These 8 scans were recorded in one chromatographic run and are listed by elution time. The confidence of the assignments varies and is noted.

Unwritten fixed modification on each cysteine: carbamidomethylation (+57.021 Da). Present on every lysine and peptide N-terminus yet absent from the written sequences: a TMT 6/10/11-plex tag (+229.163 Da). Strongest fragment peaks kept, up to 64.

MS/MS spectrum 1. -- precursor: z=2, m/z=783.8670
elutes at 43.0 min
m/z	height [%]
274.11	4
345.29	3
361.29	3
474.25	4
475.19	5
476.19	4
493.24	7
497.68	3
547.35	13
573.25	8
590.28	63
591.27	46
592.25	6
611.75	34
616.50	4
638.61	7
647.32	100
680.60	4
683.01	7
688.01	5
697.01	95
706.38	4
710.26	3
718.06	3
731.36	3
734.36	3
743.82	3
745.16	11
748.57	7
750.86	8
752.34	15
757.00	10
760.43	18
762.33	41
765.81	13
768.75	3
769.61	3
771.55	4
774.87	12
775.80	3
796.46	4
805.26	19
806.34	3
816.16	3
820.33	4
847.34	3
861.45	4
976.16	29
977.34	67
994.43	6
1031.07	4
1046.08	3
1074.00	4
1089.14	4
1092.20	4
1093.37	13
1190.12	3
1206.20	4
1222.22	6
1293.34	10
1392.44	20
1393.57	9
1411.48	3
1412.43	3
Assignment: MNN[+0.9840]GDVDLTSDR (prob. 99%)
Chemical formula: C59[13C]4H104N17[15N]O26S | Monoisotopic mass: 1565.7194 Da | Bonds covered: 8 of 11 | Source protein: Contactin-1 (CNTN1, Q12860)
Interpreted peaks:
* 647.32 = b4
* 977.34 = y9
* 590.28 = b3
* 762.33 = b5
* 976.16 = b7
* 1392.44 = b11
* 805.26 = y7
* 774.87 = prec-H2O^2+
* 745.16 = b5-NH3
* 1393.57 = b11 13C
* 475.19 = b2
* 706.38 = y6
* 861.45 = b6
* 734.36 = a5
* 361.29 = b1
* 806.34 = y7 13C

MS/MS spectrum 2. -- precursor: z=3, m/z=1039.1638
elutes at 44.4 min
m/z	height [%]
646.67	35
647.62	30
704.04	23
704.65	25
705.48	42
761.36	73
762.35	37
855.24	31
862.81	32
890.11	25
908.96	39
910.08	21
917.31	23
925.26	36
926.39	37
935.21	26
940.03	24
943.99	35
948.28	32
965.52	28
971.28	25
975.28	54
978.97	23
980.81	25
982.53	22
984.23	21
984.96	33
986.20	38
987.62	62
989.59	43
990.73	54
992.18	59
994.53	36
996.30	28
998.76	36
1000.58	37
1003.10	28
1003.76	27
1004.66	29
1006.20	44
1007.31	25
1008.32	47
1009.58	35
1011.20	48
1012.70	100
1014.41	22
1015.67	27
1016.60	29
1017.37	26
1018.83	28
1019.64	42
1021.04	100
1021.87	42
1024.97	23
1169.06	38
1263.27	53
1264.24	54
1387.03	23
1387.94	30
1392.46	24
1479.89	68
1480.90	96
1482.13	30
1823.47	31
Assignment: LSSEDEEEDEAEDDQSEASGKK isolated at M+1 (prob. 98%)
Chemical formula: C118[13C]12H207N28[15N]3O56 | Monoisotopic mass: 3113.4617 Da | Bonds covered: 6 of 21 | Source protein: Neuroguidin (NGDN, Q8NEJ9)
Interpreted peaks:
* 761.36 = b5
* 1019.64 = b16^2+ or b7
* 926.39 = y13^2+
* 762.35 = b5 13C
* 704.65 = y9^2+
* 1392.46 = b10
* 1387.03 = y21^2+
* 984.23 = y14^2+

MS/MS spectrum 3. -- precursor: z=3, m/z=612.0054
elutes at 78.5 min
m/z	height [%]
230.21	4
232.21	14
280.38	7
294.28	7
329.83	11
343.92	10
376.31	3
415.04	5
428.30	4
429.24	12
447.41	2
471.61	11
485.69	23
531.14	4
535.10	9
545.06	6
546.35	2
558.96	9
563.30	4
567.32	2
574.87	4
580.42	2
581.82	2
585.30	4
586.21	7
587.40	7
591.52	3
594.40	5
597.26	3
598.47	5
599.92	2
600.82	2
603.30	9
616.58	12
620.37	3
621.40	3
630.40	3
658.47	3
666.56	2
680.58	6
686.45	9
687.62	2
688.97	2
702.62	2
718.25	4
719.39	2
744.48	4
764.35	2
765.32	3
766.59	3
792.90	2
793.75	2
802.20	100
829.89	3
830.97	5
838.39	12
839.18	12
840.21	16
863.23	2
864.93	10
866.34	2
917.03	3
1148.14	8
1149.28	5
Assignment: KVPWFDQQN[+0.9840]GR (prob. 99%)
Chemical formula: C78[13C]8H130N20[15N]2O22 | Monoisotopic mass: 1832.9939 Da | Bonds covered: 8 of 10 | Source protein: Histone H1.10 (H1-10, Q92522)
Interpreted peaks:
* 802.20 = b9^2+
* 485.69 = b4^2+
* 232.21 = y2
* 616.58 = b6^2+
* 343.92 = b2^2+
* 558.96 = b5^2+
* 603.30 = y5
* 686.45 = b2
* 587.40 = b1
* 680.58 = b7^2+
* 744.48 = b8^2+
* 718.25 = y6
* 574.87 = y9^2+
* 766.59 = b3-NH3
* 658.47 = a2
* 719.39 = y6 13C
* 687.62 = b2 13C

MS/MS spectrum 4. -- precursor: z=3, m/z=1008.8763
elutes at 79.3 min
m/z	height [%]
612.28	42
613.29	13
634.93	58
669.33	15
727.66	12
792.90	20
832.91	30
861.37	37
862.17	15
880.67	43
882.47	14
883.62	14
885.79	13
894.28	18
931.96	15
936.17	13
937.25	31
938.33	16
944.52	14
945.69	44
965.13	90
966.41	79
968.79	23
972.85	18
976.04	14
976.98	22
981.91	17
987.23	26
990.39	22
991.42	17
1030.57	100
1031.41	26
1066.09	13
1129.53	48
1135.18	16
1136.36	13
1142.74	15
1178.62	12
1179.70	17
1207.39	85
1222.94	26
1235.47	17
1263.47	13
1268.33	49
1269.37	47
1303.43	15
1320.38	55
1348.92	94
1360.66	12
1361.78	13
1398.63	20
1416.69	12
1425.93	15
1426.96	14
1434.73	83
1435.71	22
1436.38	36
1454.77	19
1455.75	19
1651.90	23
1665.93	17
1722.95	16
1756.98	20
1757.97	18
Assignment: VGP[+15.9949]P[+15.9949]GPAGAP[+15.9949]GPAGPLGEP[+15.9949]GKEGPP[+15.9949]GLR (prob. 60%); or VGPP[+15.9949]GP[+15.9949]AGAP[+15.9949]GPAGPLGEP[+15.9949]GKEGPP[+15.9949]GLR (prob. 10%)
Interpreted peaks for the first candidate:
* 1030.57 = y19^2+
* 1348.92 = y27^2+
* 965.13 = b9 or y18-H2O^2+
* 1207.39 = y24^2+ or b22^2+
* 634.93 = y10^2+
* 1320.38 = y26^2+
* 1268.33 = y10
* 1269.37 = y10 13C
* 945.69 = y17^2+
* 880.67 = y26^3+
* 612.28 = y6 or b4
* 861.37 = y15^2+
* 832.91 = y14^2+
* 1454.77 = y12
* 1455.75 = y12 13C
* 894.28 = b8
* 1235.47 = b23^2+
* 1425.93 = b27^2+
* 669.33 = b5
* 1142.74 = b21^2+
* 1303.43 = b13
* 1066.09 = y20^2+
* 1263.47 = y25^2+
* 1416.69 = b27-H2O^2+
* 1178.62 = y23^2+

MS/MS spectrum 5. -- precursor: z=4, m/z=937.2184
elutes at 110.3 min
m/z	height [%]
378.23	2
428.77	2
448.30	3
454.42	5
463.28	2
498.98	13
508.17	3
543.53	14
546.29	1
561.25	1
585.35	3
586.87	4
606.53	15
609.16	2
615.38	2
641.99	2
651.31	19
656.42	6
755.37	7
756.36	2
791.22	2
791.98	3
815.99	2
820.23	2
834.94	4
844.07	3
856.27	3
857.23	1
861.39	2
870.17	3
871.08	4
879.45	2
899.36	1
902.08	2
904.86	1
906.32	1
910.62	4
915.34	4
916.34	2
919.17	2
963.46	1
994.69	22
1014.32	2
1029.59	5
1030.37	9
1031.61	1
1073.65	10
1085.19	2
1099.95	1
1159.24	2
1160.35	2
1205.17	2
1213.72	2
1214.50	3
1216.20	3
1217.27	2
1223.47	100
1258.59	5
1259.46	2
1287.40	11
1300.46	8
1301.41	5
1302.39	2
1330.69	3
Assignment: QGAVAVTSAASGAPTTSAPAPSSSASSGPNQCVICLR isolated at M+1 (prob. 95%)
Chemical formula: C151[13C]4H259N46[15N]O56S2 | Monoisotopic mass: 3743.8410 Da | Bonds covered: 12 of 36 | Source protein: Sal-like protein 2 (SALL2, Q9Y467)
Interpreted peaks:
* 1223.47 = y24^2+
* 994.69 = y19^2+
* 651.31 = b13^2+
* 543.53 = b10^2+
* 1287.40 = y26^2+
* 1073.65 = y21^2+
* 1030.37 = y20^2+
* 1300.46 = b13
* 755.37 = b6
* 656.42 = b5
* 1258.59 = y25^2+
* 1301.41 = b13 13C
* 910.62 = y17^2+
* 448.30 = y3
* 585.35 = b4
* 1330.69 = y27^2+
* 879.45 = b18^2+
* 756.36 = b6 13C

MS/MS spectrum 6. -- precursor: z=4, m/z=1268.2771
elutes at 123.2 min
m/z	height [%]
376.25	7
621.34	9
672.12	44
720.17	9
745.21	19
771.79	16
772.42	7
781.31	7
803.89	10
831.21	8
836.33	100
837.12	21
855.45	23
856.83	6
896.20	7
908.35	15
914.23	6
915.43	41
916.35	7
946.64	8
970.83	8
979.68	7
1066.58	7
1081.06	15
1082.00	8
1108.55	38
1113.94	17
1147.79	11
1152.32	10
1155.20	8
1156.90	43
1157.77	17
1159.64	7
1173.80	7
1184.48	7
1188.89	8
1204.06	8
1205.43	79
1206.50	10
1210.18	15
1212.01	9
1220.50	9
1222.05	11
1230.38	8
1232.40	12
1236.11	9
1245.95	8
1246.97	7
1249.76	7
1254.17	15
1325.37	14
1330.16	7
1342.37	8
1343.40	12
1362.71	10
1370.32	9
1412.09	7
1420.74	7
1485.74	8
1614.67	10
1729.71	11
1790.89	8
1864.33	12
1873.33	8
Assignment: DYLCDGQEDCEDGSDELDCGPPPPCEPNEFPCGNGHCALK isolated at M+1 (prob. 99%)
Chemical formula: C202[13C]8H312N54[15N]2O78S6 | Monoisotopic mass: 5068.0702 Da | Bonds covered: 22 of 39 | Source protein: Basement membrane-specific heparan sulfate proteoglycan core protein (HSPG2, P98160)
Interpreted peaks:
* 836.33 = y20^3+
* 1205.43 = y19^2+
* 672.12 = y10^2+
* 1156.90 = y18^2+
* 915.43 = y14^2+
* 1108.55 = y17^2+
* 855.45 = y21^3+
* 745.21 = y11^2+
* 1113.94 = y28^3+
* 1254.17 = y20^2+
* 1081.06 = b7
* 1210.18 = b8
* 1325.37 = b9
* 1864.33 = b30^2+ or y31-NH3^2+
* 1362.71 = y22^2+
* 1152.32 = y29^3+
* 621.34 = b3
* 720.17 = y4
* 1082.00 = b7 13C
* 1790.89 = b29^2+
* 1873.33 = b14
* 1342.37 = y10
* 979.68 = y15^2+
* 376.25 = y1
* 781.31 = b4
* 896.20 = b5
* 914.23 = y6

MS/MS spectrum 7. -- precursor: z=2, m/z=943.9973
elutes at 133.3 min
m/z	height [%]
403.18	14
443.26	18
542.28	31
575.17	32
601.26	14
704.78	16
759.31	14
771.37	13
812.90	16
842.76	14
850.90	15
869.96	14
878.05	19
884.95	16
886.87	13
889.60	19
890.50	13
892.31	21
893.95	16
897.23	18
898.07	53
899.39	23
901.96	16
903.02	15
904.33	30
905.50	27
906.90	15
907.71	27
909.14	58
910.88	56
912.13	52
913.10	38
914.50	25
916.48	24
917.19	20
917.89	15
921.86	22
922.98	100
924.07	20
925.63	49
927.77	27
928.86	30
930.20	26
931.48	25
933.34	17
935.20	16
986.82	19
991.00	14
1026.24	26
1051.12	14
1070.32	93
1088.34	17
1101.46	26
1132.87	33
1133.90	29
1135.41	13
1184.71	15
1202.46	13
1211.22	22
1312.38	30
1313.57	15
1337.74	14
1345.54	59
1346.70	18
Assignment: no reliable match

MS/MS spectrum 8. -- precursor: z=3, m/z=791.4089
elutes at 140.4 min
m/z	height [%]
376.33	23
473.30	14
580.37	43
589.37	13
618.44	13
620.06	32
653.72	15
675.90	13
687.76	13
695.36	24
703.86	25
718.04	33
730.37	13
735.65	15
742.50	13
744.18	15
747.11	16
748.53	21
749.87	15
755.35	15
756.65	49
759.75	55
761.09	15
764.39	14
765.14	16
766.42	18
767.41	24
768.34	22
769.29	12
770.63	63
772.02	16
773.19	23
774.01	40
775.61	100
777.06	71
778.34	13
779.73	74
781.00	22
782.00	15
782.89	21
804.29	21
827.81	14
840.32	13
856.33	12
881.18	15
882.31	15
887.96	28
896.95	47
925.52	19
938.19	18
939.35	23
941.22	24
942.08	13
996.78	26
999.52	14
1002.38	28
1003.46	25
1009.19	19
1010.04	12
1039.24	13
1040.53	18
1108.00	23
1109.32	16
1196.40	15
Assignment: IGNFLNYGSHTGDADGFK isolated at M+1 (prob. 30%); or GPEGAMGLPGMRGPSGPGCK isolated at M+1 (prob. 25%); or HDAAAAGDTLPEGATANGM[+15.9949]K (prob. 10%)
Interpreted peaks for the first candidate:
* 580.37 = y3
* 620.06 = y15^3+
* 695.36 = y4
* 376.33 = y1
* 766.42 = y5
* 742.50 = y12^2+

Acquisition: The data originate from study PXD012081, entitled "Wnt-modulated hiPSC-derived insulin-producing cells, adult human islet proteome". The analysed material came from Homo sapiens. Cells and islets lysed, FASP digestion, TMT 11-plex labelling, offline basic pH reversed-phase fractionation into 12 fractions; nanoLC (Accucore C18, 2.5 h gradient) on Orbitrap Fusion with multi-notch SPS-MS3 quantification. Conditions of this sample: run type: fraction series; material: hiPSC-derived pancreatic endocrine cells and adult pancreatic islets (mixed in TMT pool); extract: basic pH reversed-phase peptide fraction. Enzyme: trypsin. Which instrument and fragmentation? Orbitrap Fusion and CID. Expect fragment mass errors of up to 0.5 m/z.